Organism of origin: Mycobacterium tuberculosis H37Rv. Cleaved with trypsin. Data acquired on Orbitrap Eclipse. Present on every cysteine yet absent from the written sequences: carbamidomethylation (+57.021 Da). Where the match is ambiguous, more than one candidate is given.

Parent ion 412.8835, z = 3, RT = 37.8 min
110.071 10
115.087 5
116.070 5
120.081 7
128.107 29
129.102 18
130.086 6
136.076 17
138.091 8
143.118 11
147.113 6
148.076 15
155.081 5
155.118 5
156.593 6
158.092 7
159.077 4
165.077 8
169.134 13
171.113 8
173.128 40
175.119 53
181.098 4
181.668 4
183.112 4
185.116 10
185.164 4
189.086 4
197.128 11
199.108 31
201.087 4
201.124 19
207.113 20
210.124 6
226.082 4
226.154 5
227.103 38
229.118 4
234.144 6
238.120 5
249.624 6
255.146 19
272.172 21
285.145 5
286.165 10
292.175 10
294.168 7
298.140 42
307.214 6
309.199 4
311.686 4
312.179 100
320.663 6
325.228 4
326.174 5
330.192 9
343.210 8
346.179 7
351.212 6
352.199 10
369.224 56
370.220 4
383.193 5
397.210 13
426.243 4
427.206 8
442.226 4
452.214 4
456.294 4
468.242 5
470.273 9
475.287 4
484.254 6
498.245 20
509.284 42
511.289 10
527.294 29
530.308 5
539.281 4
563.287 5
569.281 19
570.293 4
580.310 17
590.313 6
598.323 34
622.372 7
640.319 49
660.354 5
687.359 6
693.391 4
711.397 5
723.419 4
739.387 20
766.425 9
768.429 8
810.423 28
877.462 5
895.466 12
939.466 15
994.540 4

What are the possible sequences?
VTPEAVAAADHR
Estimated confidence: firm

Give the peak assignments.
Imm-H = 110.07; y2 2+ = 156.59; y1-NH3 = 158.09; a2 = 173.13; y1 = 175.12; b2-H2O = 183.11; b2 = 201.12; y4 2+ = 249.62; y5 2+ = 285.15; y2-H2O = 294.17; internal PEA = 298.14; y2 = 312.18; y6 2+ = 320.66; y10 3+ = 346.18; internal PEAV = 397.21; y3 = 427.21; y4 = 498.25; internal PEAVAA = 539.28; y5 = 569.28; y6 = 640.32; y9 = 939.47
Probably co-isolated: KPVEGSLGTPPR, charge 3, m/z 413.23; its peaks: b2 = 226.15; y2 = 272.17; y3 = 369.22; y4 = 470.27; b5 = 511.29; y5 = 527.29; b6 = 598.32; b8 = 768.43